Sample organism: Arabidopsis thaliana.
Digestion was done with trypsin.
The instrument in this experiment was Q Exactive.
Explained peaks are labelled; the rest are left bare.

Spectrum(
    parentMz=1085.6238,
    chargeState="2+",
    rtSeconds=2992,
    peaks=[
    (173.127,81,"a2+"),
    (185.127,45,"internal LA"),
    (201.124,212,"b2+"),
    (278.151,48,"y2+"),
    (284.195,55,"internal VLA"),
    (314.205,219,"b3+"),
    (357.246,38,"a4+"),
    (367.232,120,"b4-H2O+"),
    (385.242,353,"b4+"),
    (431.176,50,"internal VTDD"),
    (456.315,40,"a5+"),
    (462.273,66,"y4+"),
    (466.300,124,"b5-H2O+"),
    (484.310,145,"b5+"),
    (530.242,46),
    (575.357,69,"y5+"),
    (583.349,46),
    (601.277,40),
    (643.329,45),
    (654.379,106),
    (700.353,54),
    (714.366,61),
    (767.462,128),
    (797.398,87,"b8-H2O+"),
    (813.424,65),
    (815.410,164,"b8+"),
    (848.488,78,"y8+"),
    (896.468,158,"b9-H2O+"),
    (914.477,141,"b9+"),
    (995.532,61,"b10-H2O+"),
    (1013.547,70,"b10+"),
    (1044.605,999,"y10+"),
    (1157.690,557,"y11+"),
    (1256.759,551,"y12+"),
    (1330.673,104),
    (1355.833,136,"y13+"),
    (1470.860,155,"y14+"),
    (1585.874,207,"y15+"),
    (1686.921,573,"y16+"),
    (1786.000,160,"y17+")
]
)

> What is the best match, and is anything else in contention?
TVLAVTDDVVLPVSSVLAIMK
Match confidence: 99%
Close rivals: n/a

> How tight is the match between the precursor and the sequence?
Theory gives m/z 1085.6238; the error is then 0.0 ppm.

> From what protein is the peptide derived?
Anamorsin homolog (At5g18400, Q8L7Z3), residues 9 to 29; number of other genes with the same peptide: 1.

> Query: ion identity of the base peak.
You are looking at y10+ at m/z 1044.605, which corresponds to the last 10 residues (PVSSVLAIMK), charge 1+.

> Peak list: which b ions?
b2, b3, b4, b5, b8, b9 and b10.